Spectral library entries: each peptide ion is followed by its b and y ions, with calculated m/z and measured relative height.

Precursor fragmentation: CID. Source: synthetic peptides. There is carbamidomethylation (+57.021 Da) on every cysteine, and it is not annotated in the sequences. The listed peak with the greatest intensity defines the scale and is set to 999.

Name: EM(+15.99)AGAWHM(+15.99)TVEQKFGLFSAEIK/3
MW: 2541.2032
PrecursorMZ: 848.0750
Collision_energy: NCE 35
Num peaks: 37
260.197 158 y(2)
389.239 53 y(3)
400.163 53 b(7)^2
460.277 53 y(4)
506.279 105 y(9)^2
547.309 105 y(5)
570.327 210 y(10)^2
634.356 158 y(11)^2
694.377 263 y(6)
698.877 105 y(12)^2
702.290 105 b(12)^2
748.411 158 y(13)^2
766.337 105 b(13)^2
799.319 368 b(7)
807.461 158 y(7)
839.871 210 b(14)^2
864.483 526 y(8)
872.453 210 y(15)^2
924.924 105 b(16)^2
940.982 631 y(16)^2
998.458 53 b(17)^2
1011.551 999 y(9)
1034.022 315 y(17)^2
1041.974 53 b(18)^2
1047.402 53 b(9)
1069.541 210 y(18)^2
1077.493 105 b(19)^2
1098.051 421 y(19)^2
1133.570 789 y(20)^2
1139.646 210 y(10)
1142.014 526 b(20)^2
1146.471 105 b(10)
1198.556 105 b(21)^2
1207.088 53 y(21)^2
1267.704 53 y(11)
1275.513 105 b(11)
1403.572 105 b(12)

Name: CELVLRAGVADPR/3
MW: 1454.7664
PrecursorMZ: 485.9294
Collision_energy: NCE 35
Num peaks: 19
175.119 30 y(1)
272.172 679 y(2)
290.081 40 b(2)
386.213 20 b(6)^2
403.165 50 b(3)
421.731 20 b(7)^2
450.242 20 b(8)^2
458.236 40 y(4)
477.778 90 y(9)^2
499.776 40 b(9)^2
502.233 50 b(4)
527.312 20 y(10)^2
535.295 20 b(10)^2
583.854 150 y(11)^2
592.808 999 b(11)^2
615.317 30 b(5)
685.363 20 y(7)
771.418 20 b(6)
842.455 10 b(7)

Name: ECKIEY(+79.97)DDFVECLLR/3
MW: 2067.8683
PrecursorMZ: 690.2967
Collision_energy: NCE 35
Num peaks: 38
266.133 10 b(4)^2
281.163 30 y(4)^2
288.203 360 y(2)
290.081 50 b(2)
330.655 20 b(5)^2
345.684 80 y(5)^2
395.218 220 y(6)^2
401.287 250 y(3)
418.175 40 b(3)
452.170 50 b(6)^2
468.752 140 y(7)^2
509.683 50 b(7)^2
526.266 60 y(8)^2
531.260 90 b(4)
561.318 999 y(4)
567.196 280 b(8)^2
583.779 90 y(9)^2
640.731 829 b(9)^2
660.302 240 b(5)
705.294 40 y(10)^2
754.786 320 b(11)^2
769.815 60 y(11)^2
789.429 839 y(6)
826.357 110 y(12)^2
834.802 150 b(12)^2
890.405 100 y(13)^2
891.344 480 b(13)^2
903.332 70 b(6)
936.497 210 y(7)
947.886 629 b(14)^2
970.420 80 y(14)^2
1018.359 40 b(7)
1051.524 30 y(8)
1133.386 90 b(8)
1166.551 20 y(9)
1280.454 130 b(9)
1379.522 80 b(10)
1409.581 10 y(10)

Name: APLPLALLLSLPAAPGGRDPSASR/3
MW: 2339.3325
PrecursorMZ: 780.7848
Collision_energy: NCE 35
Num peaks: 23
282.181 70 b(3)
492.318 30 b(5)
500.252 50 y(10)^2
517.273 410 y(5)
535.771 40 y(11)^2
563.355 70 b(6)
619.815 529 y(13)^2
676.439 509 b(7)
789.523 60 b(8)
832.958 410 y(17)^2
889.500 300 y(18)^2
902.607 120 b(9)
912.541 100 b(19)^2
925.018 170 y(19)^2
961.067 10 b(20)^2
981.560 70 y(20)^2
989.639 50 b(10)
999.497 20 y(10)
1030.087 999 y(21)^2
1040.102 20 b(22)^2
1070.534 20 y(11)
1086.629 160 y(22)^2
1102.723 40 b(11)

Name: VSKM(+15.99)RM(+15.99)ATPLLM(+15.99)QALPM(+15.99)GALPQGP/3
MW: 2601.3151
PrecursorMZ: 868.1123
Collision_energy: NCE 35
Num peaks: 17
398.203 150 y(4)
469.233 10 b(8)^2
511.287 20 y(5)
630.844 20 b(11)^2
704.361 20 b(12)^2
768.391 20 b(13)^2
803.909 50 b(14)^2
836.412 30 b(7)
860.451 40 b(15)^2
883.434 70 y(9)
996.518 10 y(10)
1046.525 60 b(19)^2
1071.049 100 y(20)^2
1103.067 999 b(20)^2
1151.593 20 b(21)^2
1215.622 190 b(22)^2
1244.133 80 b(23)^2

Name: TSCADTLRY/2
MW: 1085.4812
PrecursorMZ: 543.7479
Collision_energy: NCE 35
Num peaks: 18
182.081 50 y(1)
189.087 90 b(2)
338.182 190 y(2)
349.118 50 b(3)
420.155 90 b(4)
449.708 999 y(7)^2
451.266 110 y(3)
453.211 599 b(8)^2
493.224 110 y(8)^2
535.182 779 b(5)
552.314 160 y(4)
636.229 30 b(6)
667.341 340 y(5)
738.378 400 y(6)
749.313 50 b(7)
898.409 380 y(7)
905.415 150 b(8)
985.441 20 y(8)

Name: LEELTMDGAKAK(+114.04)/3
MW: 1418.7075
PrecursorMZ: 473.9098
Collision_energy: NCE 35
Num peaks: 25
243.134 360 b(2)
261.156 80 y(1)
266.166 20 y(4)^2
294.677 90 y(5)^2
332.193 60 y(2)
352.190 160 y(6)^2
372.177 110 b(3)
417.711 120 y(7)^2
460.288 130 y(3)
468.234 80 y(8)^2
485.261 90 b(4)
524.776 120 y(9)^2
531.325 70 y(4)
544.768 10 b(10)^2
580.287 360 b(11)^2
586.308 130 b(5)
588.346 200 y(5)
589.298 999 y(10)^2
653.819 539 y(11)^2
703.373 240 y(6)
717.349 50 b(6)
832.376 30 b(7)
834.414 30 y(7)
889.397 10 b(8)
935.461 20 y(8)

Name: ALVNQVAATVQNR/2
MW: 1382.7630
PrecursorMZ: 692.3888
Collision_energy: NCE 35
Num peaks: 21
284.197 30 b(3)
289.162 80 y(2)
398.240 30 b(4)
417.220 360 y(3)
516.289 340 y(4)
526.298 140 b(5)
550.794 100 y(10)^2
600.328 100 y(11)^2
617.337 470 y(5)
625.367 330 b(6)
696.404 80 b(7)
759.411 999 y(7)
767.441 190 b(8)
858.479 360 y(8)
868.489 120 b(9)
967.557 70 b(10)
986.538 100 y(9)
1095.616 60 b(11)
1100.581 140 y(10)
1199.649 20 y(11)
1209.659 20 b(12)